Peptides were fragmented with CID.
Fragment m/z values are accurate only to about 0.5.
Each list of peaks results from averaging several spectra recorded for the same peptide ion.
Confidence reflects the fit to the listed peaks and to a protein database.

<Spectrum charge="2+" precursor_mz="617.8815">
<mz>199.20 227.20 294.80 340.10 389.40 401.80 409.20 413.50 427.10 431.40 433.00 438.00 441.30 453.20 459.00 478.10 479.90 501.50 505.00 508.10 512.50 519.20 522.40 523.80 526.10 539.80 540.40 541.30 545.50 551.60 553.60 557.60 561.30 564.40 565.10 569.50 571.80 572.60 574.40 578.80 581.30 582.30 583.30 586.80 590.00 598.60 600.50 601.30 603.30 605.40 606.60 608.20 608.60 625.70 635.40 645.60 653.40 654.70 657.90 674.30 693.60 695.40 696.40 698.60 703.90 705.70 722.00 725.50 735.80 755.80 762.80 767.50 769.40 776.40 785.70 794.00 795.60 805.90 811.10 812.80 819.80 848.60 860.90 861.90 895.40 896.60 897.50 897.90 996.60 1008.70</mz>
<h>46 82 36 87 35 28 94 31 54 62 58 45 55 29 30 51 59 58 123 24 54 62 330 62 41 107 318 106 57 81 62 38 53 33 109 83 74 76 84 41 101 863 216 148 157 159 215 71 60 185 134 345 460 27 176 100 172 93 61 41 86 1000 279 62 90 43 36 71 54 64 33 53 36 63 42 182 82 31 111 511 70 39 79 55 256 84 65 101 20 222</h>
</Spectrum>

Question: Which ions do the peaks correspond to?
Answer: 199.20: a2 | 227.20: b2 | 340.10: b3 | 441.30: b4 | 505.00: y8++ | 522.40: b5-H2O | 540.40: b5 | 541.30: b5 M+1 | 582.30: y4 | 583.30: y4 M+1 | 608.60: p-H2O++ | 635.40: b6-H2O | 653.40: b6 | 695.40: y5 | 696.40: y5 M+1 | 895.40: y7 | 896.60: y7 M+1 | 1008.70: y8

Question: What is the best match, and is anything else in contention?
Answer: LLLTVIPYFR
Confidence in the match: 99%